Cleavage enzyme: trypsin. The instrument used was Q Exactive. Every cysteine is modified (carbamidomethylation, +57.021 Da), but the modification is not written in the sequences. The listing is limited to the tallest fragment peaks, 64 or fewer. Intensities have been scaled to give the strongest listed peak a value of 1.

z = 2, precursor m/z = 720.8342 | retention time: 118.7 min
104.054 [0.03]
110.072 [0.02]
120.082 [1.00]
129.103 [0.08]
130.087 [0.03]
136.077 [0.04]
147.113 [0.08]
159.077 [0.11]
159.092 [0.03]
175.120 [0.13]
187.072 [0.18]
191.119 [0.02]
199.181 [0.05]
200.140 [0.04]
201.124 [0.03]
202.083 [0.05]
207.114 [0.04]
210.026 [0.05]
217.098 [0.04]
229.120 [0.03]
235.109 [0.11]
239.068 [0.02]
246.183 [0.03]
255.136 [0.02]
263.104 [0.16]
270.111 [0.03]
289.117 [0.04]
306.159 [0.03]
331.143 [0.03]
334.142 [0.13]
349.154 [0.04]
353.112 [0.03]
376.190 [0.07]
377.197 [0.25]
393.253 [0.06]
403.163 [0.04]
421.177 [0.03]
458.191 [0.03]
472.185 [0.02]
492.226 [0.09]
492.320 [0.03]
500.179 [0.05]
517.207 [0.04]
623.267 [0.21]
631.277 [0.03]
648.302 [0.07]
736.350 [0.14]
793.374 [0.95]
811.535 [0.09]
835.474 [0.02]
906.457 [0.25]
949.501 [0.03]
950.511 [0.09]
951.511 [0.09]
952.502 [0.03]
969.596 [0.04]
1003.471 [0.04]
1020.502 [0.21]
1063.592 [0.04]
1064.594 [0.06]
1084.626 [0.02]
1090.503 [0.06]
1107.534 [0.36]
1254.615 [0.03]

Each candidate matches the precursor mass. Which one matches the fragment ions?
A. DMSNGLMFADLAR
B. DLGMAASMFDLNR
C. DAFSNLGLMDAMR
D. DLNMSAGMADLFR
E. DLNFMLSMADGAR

Answer: C

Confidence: 99%
Matched peaks: 175.12: y1 | 306.16: y2 | 377.20: y3 | 492.23: y4 | 623.27: y5 | 736.35: y6 | 793.37: y7 | 906.46: y8 | 1020.50: y9 | 1107.53: y10 | 1254.62: y11 | 187.07: b2 | 334.14: b3 | 421.18: b4 | 648.30: b6 | 1003.47: y9-NH3 | 1090.50: y10-NH3 | 403.16: b4-H2O | 517.21: b5-H2O | 631.28: b6-NH3 | 159.08: a2 | 202.08: internal SN | 207.11: internal FS-CO | 217.10: internal FS-H2O | 235.11: internal FS | 331.14: internal FSN-H2O | 349.15: internal FSN | 104.05: immonium M | 120.08: immonium F